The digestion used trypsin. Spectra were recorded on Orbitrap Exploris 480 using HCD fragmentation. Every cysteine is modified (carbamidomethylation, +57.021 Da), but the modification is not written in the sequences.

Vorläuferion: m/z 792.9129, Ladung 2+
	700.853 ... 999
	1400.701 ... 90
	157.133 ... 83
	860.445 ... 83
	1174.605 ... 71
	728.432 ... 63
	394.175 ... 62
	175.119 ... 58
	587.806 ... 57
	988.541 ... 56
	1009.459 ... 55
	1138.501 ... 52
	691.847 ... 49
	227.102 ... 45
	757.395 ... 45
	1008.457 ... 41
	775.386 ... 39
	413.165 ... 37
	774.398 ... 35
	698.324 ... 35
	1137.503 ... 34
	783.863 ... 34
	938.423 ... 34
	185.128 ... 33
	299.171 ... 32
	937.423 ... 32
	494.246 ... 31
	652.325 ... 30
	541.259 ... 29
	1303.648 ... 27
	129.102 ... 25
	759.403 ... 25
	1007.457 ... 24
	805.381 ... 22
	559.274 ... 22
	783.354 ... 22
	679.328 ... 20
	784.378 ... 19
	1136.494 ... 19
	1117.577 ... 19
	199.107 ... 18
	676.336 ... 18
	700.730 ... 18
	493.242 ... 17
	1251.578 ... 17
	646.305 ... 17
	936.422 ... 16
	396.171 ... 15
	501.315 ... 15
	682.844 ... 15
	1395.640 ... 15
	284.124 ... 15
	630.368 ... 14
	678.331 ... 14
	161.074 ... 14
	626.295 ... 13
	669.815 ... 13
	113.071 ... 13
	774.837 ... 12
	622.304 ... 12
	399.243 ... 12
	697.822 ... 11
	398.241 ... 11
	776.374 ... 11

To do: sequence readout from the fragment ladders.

From precursor m/z 792.9129 and charge 2+, the neutral mass comes to 1583.811 Da.

y series read C-terminus first; origin at water plus a proton (19.018):
y1 175.119: +156.101 = R
y? 501.315: +326.196 = a gap that this step does not resolve
y? 759.403: +258.088 = a gap consistent with E + E
y? 860.445: +101.042 = T
y? 988.541: +128.096 = K
y? 1117.577: +129.036 = E
y? 1174.605: +57.028 = G
y? 1303.648: +129.043 = E
y? 1400.701: +97.053 = P
Interval from the last y ion to the full peptide (MH+): 184.12 = a gap (could be A + L/I, in either order)

Sequence with mass gaps: (184.12 Da)PEGEKT(258.088 Da)(326.196 Da)R.

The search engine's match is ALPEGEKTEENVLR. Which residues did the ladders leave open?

AL accounts for the 184.12 gap (calc. 184.121).
EE accounts for the 258.088 gap (calc. 258.085).
NVL accounts for the 326.196 gap (calc. 326.195).
The whole peptide comes to 1583.816 Da, against 1583.811 measured.

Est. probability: 0.99
Assigned peaks:
157.13: a2
175.12: y1
185.13: b2
199.11: int. PE-CO
227.10: int. PE
284.12: int. PEG
413.17: int. PEGE
501.32: y4
541.26: int. PEGEK
587.81: y10++
652.33: y11++
691.85: y12-H2O++
700.85: y12++
757.40: y13++
759.40: y6
860.45: y7
988.54: y8
1117.58: y9
1174.61: y10
1303.65: y11
1400.70: y12
Probable second peptide in the scan: GMGSLEAMENGSKDR/2 at m/z 791.35, with y6 676.34, y7 805.38, y8 936.42, y9 1007.46, y10 1136.49